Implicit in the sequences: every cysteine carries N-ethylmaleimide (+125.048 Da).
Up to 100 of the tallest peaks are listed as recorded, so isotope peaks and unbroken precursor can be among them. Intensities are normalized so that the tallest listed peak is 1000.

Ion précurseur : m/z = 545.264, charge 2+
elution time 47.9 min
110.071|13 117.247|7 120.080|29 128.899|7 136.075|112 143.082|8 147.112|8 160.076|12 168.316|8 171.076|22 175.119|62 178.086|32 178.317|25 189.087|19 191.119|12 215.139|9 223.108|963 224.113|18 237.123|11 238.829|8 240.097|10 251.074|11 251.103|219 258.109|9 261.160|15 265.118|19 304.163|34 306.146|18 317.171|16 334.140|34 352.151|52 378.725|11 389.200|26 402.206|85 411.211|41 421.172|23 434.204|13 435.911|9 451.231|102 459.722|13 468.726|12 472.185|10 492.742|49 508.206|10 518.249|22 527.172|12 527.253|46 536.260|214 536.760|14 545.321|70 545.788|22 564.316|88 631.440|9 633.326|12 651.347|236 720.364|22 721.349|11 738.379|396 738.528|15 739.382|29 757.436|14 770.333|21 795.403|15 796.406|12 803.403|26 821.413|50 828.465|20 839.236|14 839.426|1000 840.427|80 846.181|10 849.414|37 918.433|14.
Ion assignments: imm F (120.080); imm Y (136.075); int TS-H2O (171.076); y1 (175.119); int TS (189.087); a2 (223.108); a2 iso1 (224.113); int YT-CO (237.123); b2 (251.103); int LF (261.160); int YT (265.118); y2 (304.163); y5-H2O 2+ (317.171); b3-H2O (334.140); b3 (352.151); y7-H2O 2+ (411.211); b4-H2O (421.172); y3-NH3 (434.204); y3 (451.231); y8-H2O 2+ (492.742); b5-H2O (508.206); precursor-H2O 2+ (536.260); precursor-H2O 2+ iso1 (536.760); y4 (564.316); y5 (651.347); y6-H2O (720.364); y6-NH3 (721.349); y6 (738.379); y6 iso1 (739.382); y7-H2O (821.413); y7 (839.426); y7 iso1 (840.427)
Candidate: SYTSSLFER (0.99)
Molecular formula: C48H72N12O17
Monoisotopic mass: 1088.5138 Da
Explained intensity: 84%
Cleavages seen: 7 of 8
Measured neutral mass: 1088.513 Da
Specificity: one end was not made by the enzyme
Order not shown by the fragments: S1-Y2

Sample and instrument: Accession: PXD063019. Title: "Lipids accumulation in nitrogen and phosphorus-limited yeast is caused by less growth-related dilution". The study covers Yarrowia lipolytica and Rhodotorula toruloides. Enzymatic digestion was performed using trypsin. Fragmentation type: HCD.